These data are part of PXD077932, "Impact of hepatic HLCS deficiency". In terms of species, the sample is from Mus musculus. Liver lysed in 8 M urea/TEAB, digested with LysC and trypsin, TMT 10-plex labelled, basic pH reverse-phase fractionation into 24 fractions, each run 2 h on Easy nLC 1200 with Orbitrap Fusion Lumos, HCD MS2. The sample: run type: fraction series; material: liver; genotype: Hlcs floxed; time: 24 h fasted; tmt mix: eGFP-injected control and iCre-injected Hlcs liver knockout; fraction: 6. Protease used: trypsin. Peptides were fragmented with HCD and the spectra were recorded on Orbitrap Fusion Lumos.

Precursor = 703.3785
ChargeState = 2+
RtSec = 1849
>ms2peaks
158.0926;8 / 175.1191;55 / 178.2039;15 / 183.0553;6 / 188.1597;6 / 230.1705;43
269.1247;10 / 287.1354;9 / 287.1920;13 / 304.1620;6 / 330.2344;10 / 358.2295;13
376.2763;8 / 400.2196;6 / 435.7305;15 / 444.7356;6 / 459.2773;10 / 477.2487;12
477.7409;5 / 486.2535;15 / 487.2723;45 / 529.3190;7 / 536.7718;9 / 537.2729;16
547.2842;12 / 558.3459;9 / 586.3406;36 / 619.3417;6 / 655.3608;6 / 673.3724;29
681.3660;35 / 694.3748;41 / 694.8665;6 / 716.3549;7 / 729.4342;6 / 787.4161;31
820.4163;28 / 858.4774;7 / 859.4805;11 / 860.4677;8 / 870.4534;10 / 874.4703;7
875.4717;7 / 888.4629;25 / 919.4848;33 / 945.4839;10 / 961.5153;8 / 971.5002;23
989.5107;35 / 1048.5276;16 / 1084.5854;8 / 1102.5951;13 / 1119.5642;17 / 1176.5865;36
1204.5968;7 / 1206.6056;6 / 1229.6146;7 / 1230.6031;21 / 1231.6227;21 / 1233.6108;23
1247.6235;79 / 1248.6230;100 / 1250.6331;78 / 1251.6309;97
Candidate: (+229.16)-GAEVSNTTLER
Est. probability: 0.99
Alternatives: none
Error: +0.9 ppm; Explained intensity: 47%; Source protein: Zinc phosphodiesterase ELAC protein 2 (Elac2, Q80Y81); Position in protein: 609-619; Protein's organism: Mus musculus
Assignments: y(1)-NH3 = 158.09, y(1) = 175.12, tag ion = 230.17, y(2)-NH3 = 287.14, b(1) = 287.19, y(2) = 304.16, a(2) = 330.23, b(2) = 358.23, y(3)-NH3 = 400.22, a(3) = 459.28, b(3) = 487.27, a(4) = 558.35, b(4) = 586.34, y(5) = 619.34, b(5)-H2O = 655.36, b(5) = 673.37, prec-H2O(2+) = 694.37, prec-NH3(2+) = 694.87, y(6)-NH3 = 716.35, b(6) = 787.42, y(7) = 820.42, a(7) = 860.47, b(7)-H2O = 870.45, b(7) = 888.46, y(8) = 919.48, a(8) = 961.52, b(8)-H2O = 971.50, b(8) = 989.51, y(9) = 1048.53, b(9)-H2O = 1084.59, b(9) = 1102.60, y(10) = 1119.56